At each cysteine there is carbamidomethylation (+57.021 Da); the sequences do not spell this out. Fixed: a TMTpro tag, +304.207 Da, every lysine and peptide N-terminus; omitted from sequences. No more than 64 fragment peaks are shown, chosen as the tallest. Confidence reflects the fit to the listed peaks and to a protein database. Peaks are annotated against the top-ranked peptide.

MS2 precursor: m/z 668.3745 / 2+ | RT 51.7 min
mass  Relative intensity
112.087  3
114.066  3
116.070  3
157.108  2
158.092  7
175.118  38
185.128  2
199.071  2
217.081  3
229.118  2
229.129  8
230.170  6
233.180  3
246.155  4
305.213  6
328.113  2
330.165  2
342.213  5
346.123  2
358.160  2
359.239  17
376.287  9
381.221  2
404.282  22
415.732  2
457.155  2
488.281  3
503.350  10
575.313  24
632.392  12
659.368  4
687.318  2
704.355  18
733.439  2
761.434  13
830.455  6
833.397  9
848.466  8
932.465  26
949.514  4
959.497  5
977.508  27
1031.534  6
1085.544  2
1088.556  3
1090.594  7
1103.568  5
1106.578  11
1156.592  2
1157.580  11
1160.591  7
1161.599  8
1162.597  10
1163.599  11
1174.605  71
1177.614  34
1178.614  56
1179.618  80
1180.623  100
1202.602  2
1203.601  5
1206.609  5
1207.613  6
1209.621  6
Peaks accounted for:
  175.12 y1 +R
  246.16 y2 +A
  359.24 y3 +L
  488.28 y4 +E
  575.31 y5 +S
  704.36 y6 +E
  833.40 y7 +E
  932.47 y8 +V
  404.28 b1 +V
  503.35 b2 +V
  632.39 b3 +E
  761.43 b4 +E
  848.47 b5 +S
  977.51 b6 +E
  1090.59 b7 +L
  157.11 y1-H2O
  158.09 y1-NH3
  229.13 y2-NH3
  342.21 y3-NH3
  830.46 b5-H2O
  959.50 b6-H2O
  376.29 a1
  733.44 a4
  949.51 a6
  659.37 parent-H2O^2+
  328.11 internal EES-H2O
  330.17 internal SEL
  346.12 internal EES
  358.16 internal VEE
  112.09 Imm-R-NH3
  305.21 tag ion
Best candidate: VVEESELAR (near certain, 99%)
Modifications: only the fixed ones; Elemental formula: C51[13C]7H99N13[15N]2O20; Error: -1.6 ppm; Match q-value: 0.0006; Neutral mass: 1334.734 Da

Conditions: The sample was obtained from Homo sapiens. The proteins underwent trypsin digestion. Fragmentation: HCD; instrument: Orbitrap Exploris 480.